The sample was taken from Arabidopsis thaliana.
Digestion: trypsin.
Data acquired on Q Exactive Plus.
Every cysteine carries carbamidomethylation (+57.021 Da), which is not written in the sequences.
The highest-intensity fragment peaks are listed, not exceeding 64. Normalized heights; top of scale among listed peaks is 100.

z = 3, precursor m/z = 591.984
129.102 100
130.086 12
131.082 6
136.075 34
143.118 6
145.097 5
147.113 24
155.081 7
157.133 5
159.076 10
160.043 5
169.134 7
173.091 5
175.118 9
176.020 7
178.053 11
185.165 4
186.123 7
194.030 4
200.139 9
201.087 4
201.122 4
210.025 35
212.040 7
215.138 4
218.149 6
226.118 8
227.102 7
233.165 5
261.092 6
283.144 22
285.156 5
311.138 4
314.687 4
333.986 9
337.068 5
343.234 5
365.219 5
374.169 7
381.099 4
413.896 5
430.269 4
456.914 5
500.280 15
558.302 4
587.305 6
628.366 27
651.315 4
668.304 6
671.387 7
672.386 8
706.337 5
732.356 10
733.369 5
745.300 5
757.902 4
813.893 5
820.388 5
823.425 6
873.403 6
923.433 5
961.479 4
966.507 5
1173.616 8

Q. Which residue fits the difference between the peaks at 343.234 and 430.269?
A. They sit 87.035 apart, and that matches serine (S) (residue mass 87.032).

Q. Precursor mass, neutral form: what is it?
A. That works out to 1772.930 Da: (m/z − 1.00728) × 3.

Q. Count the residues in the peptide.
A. It contains 17 residues.

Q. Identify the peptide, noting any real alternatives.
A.
1. KMELVGTSDGKPTSPVK | 0.99

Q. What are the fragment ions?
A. 129.102 [y1-H2O]; 628.366 [y6]; 147.113 [y1]; 130.086 [y1-NH3]; 1173.616 [y12]; 823.425 [y16++]; 587.305 [y12++]; 343.234 [y3]; 430.269 [y4]; 757.902 [y15++]; 314.687 [y6++]; 961.479 [b9]

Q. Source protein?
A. Peptidyl-prolyl cis-trans isomerase CYP63 (CYP63, Q9LY75), residues 152 to 168; number of other genes with the same peptide: 3.

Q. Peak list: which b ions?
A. b9.

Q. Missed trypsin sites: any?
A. Missed cleavages: 1; C-terminal to K1.

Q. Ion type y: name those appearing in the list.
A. y1, y3, y4, y6, y12, y15 and y16.